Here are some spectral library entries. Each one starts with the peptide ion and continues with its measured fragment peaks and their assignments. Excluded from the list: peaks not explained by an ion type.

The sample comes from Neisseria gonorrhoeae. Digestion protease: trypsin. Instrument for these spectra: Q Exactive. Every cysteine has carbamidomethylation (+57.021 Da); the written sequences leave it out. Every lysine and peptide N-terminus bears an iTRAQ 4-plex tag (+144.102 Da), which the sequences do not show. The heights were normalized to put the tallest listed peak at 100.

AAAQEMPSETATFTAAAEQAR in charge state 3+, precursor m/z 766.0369
120.0811	15	imm(F)
145.1096	10	tag ion
167.0815	5	internal PS-H2O
173.0922	5	internal TA
175.1192	13	y1
185.0920	6	internal PS
216.1471	4	b1
221.1280	6	internal TF-CO
231.1142	3	internal TF-H2O
246.1564	3	y2
249.1232	4	internal TF
287.1852	7	b2
296.1240	7	internal PSE-H2O
314.1341	5	internal PSE
330.2269	3	a3
358.2216	20	b3
374.2153	7	y3
415.1808	4	internal PSET
458.2837	3	a4
486.2817	29	b4
503.2564	8	y4
574.2946	19	y5
587.3321	9	a5
615.3226	100	b5
645.3302	32	y6
716.3696	36	y7
718.3698	7	a6
746.3624	78	b6
817.4158	48	y8
930.4428	4	b8
964.4891	28	y9
1047.5106	4	y10-H2O
1059.4984	6	b9
1065.5320	27	y10
1136.5647	12	y11
1142.5262	6	b10-H2O
1160.5438	3	b10
1237.6089	4	y12
1314.6193	4	b12-H2O
1550.7496	4	y15
Est. probability: 0.99

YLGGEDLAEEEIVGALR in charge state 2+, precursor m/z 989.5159
145.1087	16	tag ion
158.0924	1	y1-NH3
175.1189	7	y1
228.1337	1	internal LGG
259.0923	2	internal EE
271.1763	2	y2-NH3
280.1779	7	a1
288.2023	2	y2
308.1724	19	b1
359.1193	1	internal GGED
359.2405	1	y3
388.1356	1	internal EEE
393.2620	2	a2
399.2345	2	y4-NH3
416.2612	7	y4
421.2565	5	b2
459.1714	1	internal AEEE
478.2789	6	b3
498.3039	1	y5-NH3
515.3300	6	y5
535.3008	5	b4
628.4144	9	y6
636.3489	3	a5
664.3425	8	b5
757.4557	10	y7
779.3685	29	b6
864.4573	2	a7
886.4992	13	y8
892.4528	10	b7
963.4907	8	b8
997.5308	1	y9-H2O
1015.5441	11	y9
1086.5792	20	y10
1092.5281	5	b9
1199.6663	35	y11
1221.5787	3	b10
1296.6753	1	y12-H2O
1314.6888	17	y12
1350.6198	7	b11
1443.7336	6	y13
1500.7489	15	y14
1539.7692	2	y15-H2O
1557.7751	49	y15
1652.8513	2	y16-H2O
1670.8610	36	y16
1978.0159	100	prec
Est. probability: 0.99

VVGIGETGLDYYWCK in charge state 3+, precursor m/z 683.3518
136.0758	93	imm(Y)
143.1180	9	internal GI-CO
145.1090	54	tag ion
159.0916	37	imm(W)
171.1128	8	internal GI
216.1823	12	a1
244.1791	17	b1
291.2152	94	y1
343.2461	14	b2
400.2675	64	b3
434.2227	7	y2-NH3
451.2466	100	y2
485.3575	17	a4
513.3522	47	b4
570.3751	31	b5
637.3268	87	y3
699.4193	43	b6
782.4475	9	b7-H2O
839.4783	14	b8-H2O
857.4857	33	b8
963.4451	15	y5
1078.4855	19	y6
1085.6001	45	b10
Est. probability: 0.99

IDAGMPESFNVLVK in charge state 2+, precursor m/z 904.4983
120.0809	5	imm(F)
145.1087	25	tag ion
199.1077	3	internal PE-CO
227.1023	7	internal PE
230.1985	8	a1
258.1934	7	b1
262.1188	3	internal FN
291.2146	45	y1
296.1226	4	internal PES-H2O
314.1349	8	internal PES
349.1504	4	internal SFN
373.2199	35	b2
390.2832	29	y2
416.2628	3	a3
444.2575	18	b3
448.2163	4	internal SFNV
461.2025	4	internal PESF
473.2841	3	a4
501.2792	100	b4
503.3669	30	y3
575.2431	13	internal PESFN
602.4356	8	y4
604.3243	20	a5
632.3193	47	b5
674.3112	17	internal PESFNV
716.4818	9	y5
858.4120	9	b7
863.5549	3	y6
927.4346	7	b8-H2O
945.4556	4	b8
950.5833	10	y7
1079.6146	4	y8
1176.6752	72	y9
1206.5563	12	b10
1305.6333	7	b11
1307.7078	4	y10
1364.7465	9	y11
1418.7402	3	y12-NH3
1435.7665	4	y12
1550.8165	7	y13
1807.9915	42	prec
Est. probability: 0.99

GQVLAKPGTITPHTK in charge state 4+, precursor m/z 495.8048
110.0717	19	imm(H)
145.1090	26	tag ion
256.1299	8	internal PGT
291.2153	47	y1
330.1905	30	b2
374.2529	13	y2-H2O
392.2635	95	y2
401.2636	12	a3
429.2551	42	b3
511.3145	36	y3-H2O
529.3235	51	y3
542.3433	20	b4
626.3741	44	y4
885.5831	100	b6
1039.6525	35	b8
1112.7053	24	a9
1122.6907	45	b9-H2O
1140.7025	37	b9
1336.8248	11	b11-H2O
1354.8293	10	b11
Est. probability: 0.99